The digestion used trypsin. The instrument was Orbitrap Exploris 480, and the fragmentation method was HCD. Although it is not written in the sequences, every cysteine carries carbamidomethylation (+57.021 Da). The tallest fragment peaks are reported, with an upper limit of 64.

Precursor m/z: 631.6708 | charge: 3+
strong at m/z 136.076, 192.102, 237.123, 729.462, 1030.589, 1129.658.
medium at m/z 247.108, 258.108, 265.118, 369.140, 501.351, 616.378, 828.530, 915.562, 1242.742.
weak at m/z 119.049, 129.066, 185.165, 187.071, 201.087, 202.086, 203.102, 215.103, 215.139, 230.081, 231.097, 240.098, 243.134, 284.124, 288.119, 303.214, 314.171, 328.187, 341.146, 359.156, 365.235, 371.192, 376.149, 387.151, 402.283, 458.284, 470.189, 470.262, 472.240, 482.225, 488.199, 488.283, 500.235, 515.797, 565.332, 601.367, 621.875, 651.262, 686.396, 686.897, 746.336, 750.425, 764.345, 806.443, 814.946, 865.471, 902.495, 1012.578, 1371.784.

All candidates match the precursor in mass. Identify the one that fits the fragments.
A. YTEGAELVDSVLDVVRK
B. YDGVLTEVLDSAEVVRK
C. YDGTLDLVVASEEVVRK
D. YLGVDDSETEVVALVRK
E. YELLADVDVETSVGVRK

Option: A; peptide: YTEGAELVDSVLDVVRK.

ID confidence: almost certain
Ions assigned:
303.214 y2+
402.283 y3+
501.351 y4+
616.378 y5+
729.462 y6+
365.235 y6++
828.530 y7+
915.562 y8+
458.284 y8++
1030.589 y9+
515.797 y9++
1129.658 y10+
565.332 y10++
1242.742 y11+
621.875 y11++
1371.784 y12+
686.396 y12++
750.425 y14++
814.946 y15++
865.471 y16++
265.118 b2+
651.262 b6+
764.345 b7+
1012.578 y9-H2O+
247.108 b2-H2O+
376.149 b3-H2O+
746.336 b7-H2O+
237.123 a2+
129.066 int GA
187.071 int EG
201.087 int AE
203.102 int TE-CO
215.103 int VD
215.139 int EL-CO
231.097 int TE
240.098 int EGA-H2O
243.134 int EL
258.108 int EGA
288.119 int TEG
314.171 int AEL
328.187 int LVD
359.156 int TEGA
371.192 int GAEL
387.151 int EGAE
136.076 imm(Y)
686.897 y12++ M+1